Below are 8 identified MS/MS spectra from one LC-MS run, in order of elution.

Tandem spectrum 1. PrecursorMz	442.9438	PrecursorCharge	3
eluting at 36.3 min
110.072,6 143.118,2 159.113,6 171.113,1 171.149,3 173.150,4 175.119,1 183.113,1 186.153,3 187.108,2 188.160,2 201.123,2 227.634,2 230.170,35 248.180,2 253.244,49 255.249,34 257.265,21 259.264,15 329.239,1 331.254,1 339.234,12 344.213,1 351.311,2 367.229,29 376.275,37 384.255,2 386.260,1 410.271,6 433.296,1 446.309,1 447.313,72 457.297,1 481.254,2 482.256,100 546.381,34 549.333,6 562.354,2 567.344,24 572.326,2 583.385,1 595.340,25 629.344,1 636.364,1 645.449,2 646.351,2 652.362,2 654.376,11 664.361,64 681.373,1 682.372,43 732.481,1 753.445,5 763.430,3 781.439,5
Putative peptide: (tmt)-HDLSVVAK(tmt)
Confidence in the match: firm, 99%
Competing matches: none
Share of listed intensity explained: 75%
Ion assignments: 482.256 [b2]; 447.313 [y2]; 664.361 [b4-H2O]; 682.372 [b4]; 376.275 [y1]; 230.170 [tag ion]; 546.381 [y3]; 367.229 [b1]; 595.340 [b3]; 567.344 [a3]; 339.234 [a1]; 654.376 [a4]; 110.072 [Imm-H]; 159.113 [int(SV-CO)]; 781.439 [b5]; 753.445 [a5]; 763.430 [b5-H2O]; 645.449 [y4]; 187.108 [int(SV)]; 143.118 [int(VA-CO)]; 201.123 [int(LS)]; 732.481 [y5]; 171.113 [int(VA)]; 183.113 [int(LS-H2O)]

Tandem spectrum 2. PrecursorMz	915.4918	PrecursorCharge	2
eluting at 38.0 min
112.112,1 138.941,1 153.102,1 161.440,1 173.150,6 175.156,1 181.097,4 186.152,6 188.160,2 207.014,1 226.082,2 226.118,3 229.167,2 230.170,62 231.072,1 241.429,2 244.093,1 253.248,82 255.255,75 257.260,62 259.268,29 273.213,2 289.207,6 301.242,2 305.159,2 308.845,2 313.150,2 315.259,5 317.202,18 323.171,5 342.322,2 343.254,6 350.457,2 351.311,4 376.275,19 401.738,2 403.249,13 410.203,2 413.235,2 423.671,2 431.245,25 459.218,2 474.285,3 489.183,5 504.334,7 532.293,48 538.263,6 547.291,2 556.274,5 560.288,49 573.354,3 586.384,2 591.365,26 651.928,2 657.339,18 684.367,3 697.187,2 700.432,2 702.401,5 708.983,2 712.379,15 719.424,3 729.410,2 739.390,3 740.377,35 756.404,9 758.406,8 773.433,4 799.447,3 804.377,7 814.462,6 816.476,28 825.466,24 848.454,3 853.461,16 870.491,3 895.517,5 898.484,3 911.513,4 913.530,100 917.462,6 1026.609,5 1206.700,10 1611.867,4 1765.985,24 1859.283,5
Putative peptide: (tmt)-SNEPM(ox)LPPQSQK(tmt)
Confidence in the match: firm, 99%
Competing matches: none
Share of listed intensity explained: 54%; Organism: Pisum sativum
Ion assignments: 913.530 [y6]; 230.170 [tag ion]; 560.288 [b3]; 532.293 [a3]; 740.377 [b5-CH4SO]; 816.476 [y5]; 591.365 [y3]; 431.245 [b2]; 376.275 [y1]; 657.339 [b4]; 317.202 [b1]; 853.461 [b6-CH4SO]; 403.249 [a2]; 1206.700 [y9-CH4SO]; 804.377 [b5]; 504.334 [y2]; 289.207 [a1]; 538.263 [int(PPQSQ)]; 917.462 [b6]; 323.171 [int(PPQ)]; 702.401 [y4-NH3]; 1026.609 [y7]; 895.517 [y6-H2O]; 719.424 [y4]; 799.447 [y5-NH3]; 573.354 [y3-H2O]; 410.203 [int(PPQS)]; 413.235 [b2-H2O]; 313.150 [int(PQS)]

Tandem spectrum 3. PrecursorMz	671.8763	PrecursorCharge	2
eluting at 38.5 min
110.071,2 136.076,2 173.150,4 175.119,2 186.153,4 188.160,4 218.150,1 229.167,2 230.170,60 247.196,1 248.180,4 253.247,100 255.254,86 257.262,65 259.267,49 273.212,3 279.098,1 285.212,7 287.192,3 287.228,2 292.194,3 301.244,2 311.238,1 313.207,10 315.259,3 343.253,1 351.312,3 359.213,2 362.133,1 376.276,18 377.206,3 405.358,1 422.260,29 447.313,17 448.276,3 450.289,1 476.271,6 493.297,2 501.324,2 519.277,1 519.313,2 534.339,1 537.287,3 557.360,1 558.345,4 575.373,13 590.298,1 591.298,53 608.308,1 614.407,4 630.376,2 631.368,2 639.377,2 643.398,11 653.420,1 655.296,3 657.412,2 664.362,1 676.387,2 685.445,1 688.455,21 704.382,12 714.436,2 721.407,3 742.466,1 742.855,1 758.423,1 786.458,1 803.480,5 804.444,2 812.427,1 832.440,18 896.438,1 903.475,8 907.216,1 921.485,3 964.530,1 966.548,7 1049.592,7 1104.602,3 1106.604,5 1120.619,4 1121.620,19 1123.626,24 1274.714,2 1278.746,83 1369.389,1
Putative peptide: (tmt)-M(ox)YDIQAK(tmt)
Confidence in the match: good, 90%
Competing matches: none
Share of listed intensity explained: 29%
Ion assignments: 230.170 [tag ion]; 591.298 [b3-CH4SO]; 688.455 [y4]; 376.276 [y1]; 832.440 [b5-CH4SO]; 447.313 [y2]; 575.373 [y3]; 704.382 [b4-CH4SO]; 903.475 [b6-CH4SO]; 966.548 [y6]; 476.271 [b2-CH4SO]; 803.480 [y5]; 558.345 [y3-NH3]; 377.206 [b1]; 655.296 [b3]; 136.076 [Imm-Y]; 896.438 [b5]; 786.458 [y5-NH3]; 557.360 [y3-H2O]

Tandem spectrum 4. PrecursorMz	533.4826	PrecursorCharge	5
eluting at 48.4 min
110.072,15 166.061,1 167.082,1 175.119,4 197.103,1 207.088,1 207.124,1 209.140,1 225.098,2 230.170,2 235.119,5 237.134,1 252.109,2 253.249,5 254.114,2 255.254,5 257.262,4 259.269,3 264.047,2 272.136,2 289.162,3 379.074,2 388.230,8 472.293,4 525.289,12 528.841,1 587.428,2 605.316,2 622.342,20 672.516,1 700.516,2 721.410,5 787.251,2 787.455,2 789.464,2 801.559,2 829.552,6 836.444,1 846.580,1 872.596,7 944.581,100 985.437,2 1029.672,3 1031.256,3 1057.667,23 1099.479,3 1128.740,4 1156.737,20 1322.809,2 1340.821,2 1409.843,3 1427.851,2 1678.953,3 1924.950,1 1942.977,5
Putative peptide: [+229.1629]-K[+229.1629]LEDIVPSSHNC[+45.9877]DVPHVNR
Confidence in the match: good, 90%
Competing matches: none
Ion assignments: 944.581 [b4]; 1057.667 [b5]; 1156.737 [b6]; 622.342 [y5]; 110.072 [Imm-H]; 525.289 [y4]; 388.230 [y3]; 829.552 [b3]; 1942.977 [b13]; 721.410 [y6]; 235.119 [int(PH)]; 175.119 [y1]; 1128.740 [a6]; 1029.672 [a5]; 1678.953 [b11]; 1099.479 [y9]; 289.162 [y2]; 1409.843 [b9-H2O]; 230.170 [tag ion]; 700.516 [b2]; 985.437 [y8]; 1322.809 [b8-H2O]; 225.098 [int(SH)]; 587.428 [b1]; 1427.851 [b9]; 264.047 [int(NC[+45.9877])]; 1340.821 [b8]; 605.316 [y5-NH3]; 252.109 [int(HN)]; 379.074 [int(NC[+45.9877]D)]; 801.559 [a3]; 272.136 [y2-NH3]; 209.140 [int(HV-CO)]; 1924.950 [b13-H2O]; 207.088 [int(SH-H2O)]; 836.444 [y7]; 672.516 [a2]; 237.134 [int(HV)]; 207.124 [int(PH-CO)]; 197.103 [int(SH-CO)]

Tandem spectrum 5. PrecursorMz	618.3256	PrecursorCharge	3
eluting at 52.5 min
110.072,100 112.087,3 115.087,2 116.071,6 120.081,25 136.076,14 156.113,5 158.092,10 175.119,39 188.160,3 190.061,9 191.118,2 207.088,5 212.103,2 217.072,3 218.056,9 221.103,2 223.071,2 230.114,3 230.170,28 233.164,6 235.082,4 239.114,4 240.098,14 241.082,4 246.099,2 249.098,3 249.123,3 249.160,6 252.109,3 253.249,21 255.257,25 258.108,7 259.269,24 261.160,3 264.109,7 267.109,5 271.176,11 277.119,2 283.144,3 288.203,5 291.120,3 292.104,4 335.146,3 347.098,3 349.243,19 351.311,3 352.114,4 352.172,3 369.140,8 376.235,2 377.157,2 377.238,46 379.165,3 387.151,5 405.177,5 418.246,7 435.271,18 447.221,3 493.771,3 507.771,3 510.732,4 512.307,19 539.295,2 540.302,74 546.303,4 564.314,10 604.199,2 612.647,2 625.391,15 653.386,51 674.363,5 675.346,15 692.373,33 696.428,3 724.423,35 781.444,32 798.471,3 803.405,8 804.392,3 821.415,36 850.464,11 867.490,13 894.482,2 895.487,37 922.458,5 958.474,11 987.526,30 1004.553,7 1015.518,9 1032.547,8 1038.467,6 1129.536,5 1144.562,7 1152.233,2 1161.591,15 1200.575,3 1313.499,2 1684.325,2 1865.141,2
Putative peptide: (tmt)-FYLAGNHEQEFLR
Confidence in the match: firm, 99%
Competing matches: none
Share of listed intensity explained: 77%
Ion assignments: 110.072 [Imm-H]; 540.302 [b2]; 653.386 [b3]; 377.238 [b1]; 175.119 [y1]; 895.487 [b6]; 821.415 [y6]; 724.423 [b4]; 692.373 [y5]; 781.444 [b5]; 230.170 [tag ion]; 120.081 [Imm-F]; 349.243 [a1]; 512.307 [a2]; 435.271 [y3]; 1161.591 [b8]; 675.346 [y5-NH3]; 625.391 [a3]; 240.098 [int(EQ-H2O)]; 136.076 [Imm-Y]; 867.490 [a6]; 958.474 [y7]; 271.176 [y2-NH3]; 158.092 [y1-NH3]; 564.314 [y4]; 1015.518 [b7-NH3]; 369.140 [int(EQE-H2O)]; 1032.547 [b7]; 803.405 [y6-H2O]; 418.246 [y3-NH3]; 1004.553 [a7]; 1144.562 [b8-NH3]; 258.108 [int(EQ)]; 233.164 [int(FL-CO)]; 1129.536 [y9]; 267.109 [int(HE)]; 674.363 [y5-H2O]; 405.177 [int(QEF)]; 387.151 [int(EQE)]; 288.203 [y2]; 239.114 [int(HE-CO)]; 546.303 [y4-H2O]; 261.160 [int(FL)]; 230.114 [int(EQ-CO)]; 112.087 [Imm-R-NH3]; 1200.575 [y10]; 252.109 [int(NH)]; 249.098 [int(HE-H2O)]; 696.428 [a4]; 507.771 [b7-H2O 2+]; 249.123 [int(EF-CO)]; 804.392 [y6-NH3]; 277.119 [int(EF)]; 612.647 [precursor-NH3 3+]

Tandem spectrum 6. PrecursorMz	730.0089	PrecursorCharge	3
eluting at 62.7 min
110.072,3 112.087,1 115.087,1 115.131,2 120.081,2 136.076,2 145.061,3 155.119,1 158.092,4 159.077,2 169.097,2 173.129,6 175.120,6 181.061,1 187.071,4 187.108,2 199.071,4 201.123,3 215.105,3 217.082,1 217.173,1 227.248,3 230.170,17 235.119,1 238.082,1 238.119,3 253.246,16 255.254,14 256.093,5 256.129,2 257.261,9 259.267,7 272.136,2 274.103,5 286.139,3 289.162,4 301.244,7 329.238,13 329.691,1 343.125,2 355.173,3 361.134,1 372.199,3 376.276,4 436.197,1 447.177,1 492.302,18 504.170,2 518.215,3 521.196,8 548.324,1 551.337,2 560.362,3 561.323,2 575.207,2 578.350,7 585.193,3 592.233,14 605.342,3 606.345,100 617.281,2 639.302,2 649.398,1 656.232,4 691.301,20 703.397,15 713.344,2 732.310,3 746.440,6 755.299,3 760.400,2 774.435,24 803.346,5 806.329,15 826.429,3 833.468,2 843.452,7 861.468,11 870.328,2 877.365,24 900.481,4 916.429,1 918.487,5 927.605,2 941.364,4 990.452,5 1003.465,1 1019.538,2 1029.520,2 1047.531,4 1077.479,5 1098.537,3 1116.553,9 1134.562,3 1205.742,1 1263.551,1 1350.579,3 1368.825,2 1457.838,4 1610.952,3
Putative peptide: [+229.1629]-VYNPASGESIADVAC[+45.9877]M[+15.9949]GGR
Confidence in the match: good, 90%
Competing matches: none
Organism: Pisum sativum
Ion assignments: 606.345 [b3]; 774.435 [b5]; 877.365 [y9-CH4SO]; 691.301 [y7-CH4SO]; 492.302 [b2]; 230.170 [tag ion]; 703.397 [b4]; 806.329 [y8-CH4SO]; 592.233 [y6-CH4SO]; 329.238 [b1]; 861.468 [b6]; 1116.553 [b9-H2O]; 521.196 [y5-CH4SO]; 578.350 [a3]; 843.452 [b6-H2O]; 301.244 [a1]; 173.129 [int(SI-CO)]; 746.440 [a5]; 175.120 [y1]; 256.093 [int(SGE-H2O)]; 274.103 [int(SGE)]; 918.487 [b7]; 1077.479 [y11-CH4SO]; 990.452 [y10-CH4SO]; 941.364 [y9]; 656.232 [y6]; 1047.531 [b8]; 900.481 [b7-H2O]; 187.071 [int(GE)]; 199.071 [int(ES-H2O)]; 158.092 [y1-NH3]; 289.162 [y3]; 585.193 [y5]; 286.139 [int(ADV)]; 1350.579 [y14-CH4SO]; 755.299 [y7]; 372.199 [y4-CH4SO]; 1134.562 [b9]; 201.123 [int(SI)]; 145.061 [int(SG)]; 238.119 [int(PAS-H2O)]; 136.076 [Imm-Y]; 1029.520 [b8-H2O]; 870.328 [y8]; 272.136 [y3-NH3]; 1019.538 [a8]; 833.468 [a6]; 256.129 [int(PAS)]; 159.077 [int(AS)]; 169.097 [int(PA)]; 436.197 [y4]; 1263.551 [y13-CH4SO]; 112.087 [Imm-R-NH3]; 361.134 [int(SGES)]; 217.082 [int(ES)]

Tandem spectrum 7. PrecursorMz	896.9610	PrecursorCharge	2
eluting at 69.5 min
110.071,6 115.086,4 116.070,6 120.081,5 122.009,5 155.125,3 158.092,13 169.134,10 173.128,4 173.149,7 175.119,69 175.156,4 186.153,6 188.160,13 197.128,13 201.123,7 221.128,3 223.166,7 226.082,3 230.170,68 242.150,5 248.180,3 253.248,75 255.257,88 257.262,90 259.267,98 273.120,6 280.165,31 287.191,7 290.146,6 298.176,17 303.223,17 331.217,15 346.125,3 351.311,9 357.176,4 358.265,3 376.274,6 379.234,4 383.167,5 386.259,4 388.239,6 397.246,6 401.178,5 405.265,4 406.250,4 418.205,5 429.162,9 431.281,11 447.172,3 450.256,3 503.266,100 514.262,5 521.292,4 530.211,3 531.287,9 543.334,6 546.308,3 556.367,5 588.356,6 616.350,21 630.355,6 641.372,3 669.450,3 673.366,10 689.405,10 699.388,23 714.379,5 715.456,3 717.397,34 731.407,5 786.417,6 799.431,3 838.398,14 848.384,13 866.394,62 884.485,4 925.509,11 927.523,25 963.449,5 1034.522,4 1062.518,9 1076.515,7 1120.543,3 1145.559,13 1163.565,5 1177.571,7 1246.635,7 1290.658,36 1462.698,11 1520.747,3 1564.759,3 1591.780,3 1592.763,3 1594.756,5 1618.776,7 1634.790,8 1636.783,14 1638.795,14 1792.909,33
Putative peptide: [+229.1629]-TGDLTC[+45.9877]PVTVLQDR
Confidence in the match: good, 90%
Competing matches: none
Ion assignments: 503.266 [b3]; 175.119 [y1]; 230.170 [tag ion]; 866.394 [b6]; 1290.658 [y11]; 717.397 [b5]; 1792.909 [precursor]; 280.165 [int(PVT-H2O)]; 927.523 [y8]; 699.388 [b5-H2O]; 616.350 [b4]; 298.176 [int(PVT)]; 303.223 [a1]; 331.217 [b1]; 838.398 [a6]; 1145.559 [b9-H2O]; 158.092 [y1-NH3]; 848.384 [b6-H2O]; 1462.698 [y13]; 689.405 [a5]; 1062.518 [b8]; 531.287 [y4]; 1177.571 [y10]; 1076.515 [y9]; 273.120 [y2-NH3]; 397.246 [int(PVTV)]; 630.355 [y5]; 388.239 [b2]; 290.146 [y2]; 588.356 [a4]; 963.449 [b7]; 514.262 [y4-NH3]; 418.205 [y3]; 1163.565 [b9]; 714.379 [y6-NH3]; 731.407 [y6]; 401.178 [y3-NH3]; 1034.522 [a8]; 357.176 [int(LQD)]; 447.172 [int(TC[+45.9877]PV)]; 346.125 [int(C[+45.9877]PV)]

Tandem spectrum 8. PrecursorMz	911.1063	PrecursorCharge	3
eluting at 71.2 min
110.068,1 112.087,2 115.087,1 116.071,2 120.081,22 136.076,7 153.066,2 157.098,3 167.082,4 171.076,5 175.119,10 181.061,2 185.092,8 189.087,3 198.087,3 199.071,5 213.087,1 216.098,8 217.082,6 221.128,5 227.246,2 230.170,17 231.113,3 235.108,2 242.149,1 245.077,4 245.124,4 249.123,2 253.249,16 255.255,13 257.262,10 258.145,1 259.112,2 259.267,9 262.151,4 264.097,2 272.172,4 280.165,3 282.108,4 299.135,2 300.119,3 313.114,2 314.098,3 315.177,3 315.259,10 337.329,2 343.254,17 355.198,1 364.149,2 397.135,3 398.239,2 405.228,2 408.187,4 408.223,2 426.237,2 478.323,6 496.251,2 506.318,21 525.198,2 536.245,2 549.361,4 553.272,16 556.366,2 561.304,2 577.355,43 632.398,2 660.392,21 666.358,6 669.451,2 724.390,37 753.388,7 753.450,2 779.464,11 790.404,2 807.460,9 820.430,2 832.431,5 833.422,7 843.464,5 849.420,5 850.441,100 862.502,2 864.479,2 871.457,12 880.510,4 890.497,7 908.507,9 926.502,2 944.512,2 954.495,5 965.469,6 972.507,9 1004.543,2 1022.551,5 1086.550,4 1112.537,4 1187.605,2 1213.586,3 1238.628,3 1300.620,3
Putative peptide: (tmt)-IYAM(ox)FTNTDESTFDPSIGAYSR
Confidence in the match: good, 90%
Competing matches: none
Share of listed intensity explained: 79%; Organism: Pisum sativum
Ion assignments: 850.441 [y8]; 577.355 [b3]; 724.390 [b4]; 120.081 [Imm-F]; 506.318 [b2]; 660.392 [b4-CH4SO]; 230.170 [tag ion]; 343.254 [b1]; 553.272 [y5]; 871.457 [b5]; 175.119 [y1]; 315.259 [a1]; 972.507 [b6]; 908.507 [b6-CH4SO]; 807.460 [b5-CH4SO]; 216.098 [int(TN)]; 185.092 [int(PS)]; 753.388 [y7]; 833.422 [y8-NH3]; 136.076 [Imm-Y]; 666.358 [y6]; 965.469 [y9]; 217.082 [int(TD)]; 478.323 [a2]; 832.431 [y8-H2O]; 1022.551 [b7-CH4SO]; 954.495 [b6-H2O]; 171.076 [int(ST-H2O)]; 221.128 [int(FT-CO)]; 199.071 [int(TD-H2O)]; 843.464 [a5]; 245.124 [y2-NH3]; 282.108 [int(DPS-H2O)]; 262.151 [y2]; 167.082 [int(PS-H2O)]; 549.361 [a3]; 245.077 [int(DE)]; 1112.537 [y10]; 408.187 [y3-NH3]; 1086.550 [b7]; 189.087 [int(ST)]; 157.098 [int(PS-CO)]; 300.119 [int(DPS)]; 231.113 [int(FT-H2O)]; 1238.628 [b9-CH4SO]; 1213.586 [y11]; 1300.620 [y12]; 198.087 [int(TN-H2O)]; 249.123 [int(FT)]; 536.245 [y5-NH3]; 426.237 [int(PSIGA)]; 496.251 [y4]; 1187.605 [b8]; 364.149 [int(TFD)]; 112.087 [Imm-R-NH3]; 235.108 [int(YA)]; 944.512 [a6]; 242.149 [int(IGA)]; 213.087 [int(DP)]; 355.198 [int(PSIG)]; 258.145 [int(SIG)]

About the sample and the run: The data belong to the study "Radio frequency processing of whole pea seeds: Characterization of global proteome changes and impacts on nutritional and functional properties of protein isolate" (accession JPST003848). Organism of origin: Lathyrus oleraceus subsp. oleraceus. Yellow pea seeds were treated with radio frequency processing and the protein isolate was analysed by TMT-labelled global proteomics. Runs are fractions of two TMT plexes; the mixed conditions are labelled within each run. Protein isolate from pea seeds, TMT labelling, fractionation into 8 fractions per plex, LC-MS/MS on Q Exactive. Sample conditions: material: seed protein isolate. Peptides were generated by digestion with trypsin. Instrument = Q Exactive.